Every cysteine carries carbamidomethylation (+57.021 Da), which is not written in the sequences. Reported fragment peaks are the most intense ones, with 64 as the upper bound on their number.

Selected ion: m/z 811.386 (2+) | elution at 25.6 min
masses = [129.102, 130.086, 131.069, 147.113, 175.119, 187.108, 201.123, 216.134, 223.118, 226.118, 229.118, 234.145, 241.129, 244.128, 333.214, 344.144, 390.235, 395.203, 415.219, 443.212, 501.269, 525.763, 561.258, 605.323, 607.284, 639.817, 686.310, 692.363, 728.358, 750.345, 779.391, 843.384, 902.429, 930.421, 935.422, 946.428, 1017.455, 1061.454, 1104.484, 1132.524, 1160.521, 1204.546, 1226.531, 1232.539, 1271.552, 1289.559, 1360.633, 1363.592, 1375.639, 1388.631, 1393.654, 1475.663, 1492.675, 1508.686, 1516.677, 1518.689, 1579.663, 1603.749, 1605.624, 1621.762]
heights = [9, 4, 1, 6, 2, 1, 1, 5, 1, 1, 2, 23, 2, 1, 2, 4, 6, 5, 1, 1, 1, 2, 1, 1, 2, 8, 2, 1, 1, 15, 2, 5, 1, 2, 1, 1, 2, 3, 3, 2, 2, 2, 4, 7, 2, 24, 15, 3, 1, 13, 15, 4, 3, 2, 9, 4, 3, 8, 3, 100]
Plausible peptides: {"LDDVERDSSSQGVSK": "confident"}
Share of listed intensity explained: 79%
Backbone bonds with an ion: 14 of 14
From protein: OBG-type G domain-containing protein (LOC112291099, A0A2K1JG75)
Location: 453-467
Precursor neutral mass: 1620.757 Da
Peak identities: 129.102 (y1-H2O) | 130.086 (y1-NH3) | 147.113 (y1) | 187.108 (int(VS)) | 201.123 (a2) | 216.134 (y2-H2O) | 226.118 (int(GVS-H2O)) | 229.118 (b2) | 234.145 (y2) | 244.128 (int(GVS)) | 333.214 (y3) | 344.144 (b3) | 390.235 (y4) | 415.219 (a4) | 443.212 (b4) | 501.269 (y5-NH3) | 525.763 (y10(2+)) | 605.323 (y6) | 639.817 (y12(2+)) | 686.310 (b13-NH3(2+)) | 692.363 (y7) | 728.358 (b6) | 779.391 (y8) | 843.384 (b7) | 930.421 (b8) | 1017.455 (b9) | 1104.484 (b10) | 1204.546 (a11) | 1232.539 (b11) | 1271.552 (b12-H2O) | 1289.559 (b12) | 1360.633 (a13) | 1375.639 (y13-H2O) | 1388.631 (b13) | 1393.654 (y13) | 1475.663 (b14) | 1508.686 (y14) | 1621.762 (prec)

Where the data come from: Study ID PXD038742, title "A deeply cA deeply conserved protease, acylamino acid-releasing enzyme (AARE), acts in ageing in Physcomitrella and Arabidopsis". Conditions of this sample: organism: Physcomitrella patens. For digestion, trypsin was used. Acquired on Q Exactive.